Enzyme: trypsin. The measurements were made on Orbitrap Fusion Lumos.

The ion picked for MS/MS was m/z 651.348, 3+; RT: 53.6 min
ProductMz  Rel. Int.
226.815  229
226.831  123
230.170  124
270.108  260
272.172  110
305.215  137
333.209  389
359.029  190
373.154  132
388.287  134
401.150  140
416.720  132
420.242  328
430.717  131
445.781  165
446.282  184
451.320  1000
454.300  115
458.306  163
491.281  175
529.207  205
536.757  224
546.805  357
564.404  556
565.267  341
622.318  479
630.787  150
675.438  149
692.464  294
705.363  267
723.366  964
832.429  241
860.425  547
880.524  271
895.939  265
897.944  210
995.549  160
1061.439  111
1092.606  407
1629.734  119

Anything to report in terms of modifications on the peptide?
Yes. Modification list: a TMTpro tag on the N-terminus and a TMTpro tag on K12.

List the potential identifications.
(+304.21)-DAMTHPDGMQIK(+304.21)
Posterior probability: 0.99

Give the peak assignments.
451.320 y1 +K(+304.21); 564.404 y2 +I; 692.464 y3 +Q; 880.524 y5 +GM; 995.549 y6 +D; 1092.606 y7 +P; 546.805 y7²⁺; 420.242 b1 +(+304.21)-D; 491.281 b2 +A; 622.318 b3 +M; 723.366 b4 +T; 860.425 b5 +H; 430.717 b5²⁺; 536.757 b7²⁺ +PD; 565.267 b8²⁺ +G; 630.787 b9²⁺ +M; 675.438 y3-NH3; 832.429 a5; 270.108 PDG internal; 401.150 PDGM internal; 529.207 PDGMQ internal; 305.215 intact tag

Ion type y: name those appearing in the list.
y1, y2, y3, y5, y6 and y7.

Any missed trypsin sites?
Zero missed sites.

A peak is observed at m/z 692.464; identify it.
Peak m/z 692.464 -> y3: the last 3 residues (QIK), charge 1+.

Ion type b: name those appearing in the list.
b1, b2, b3, b4, b5, b7, b8 and b9.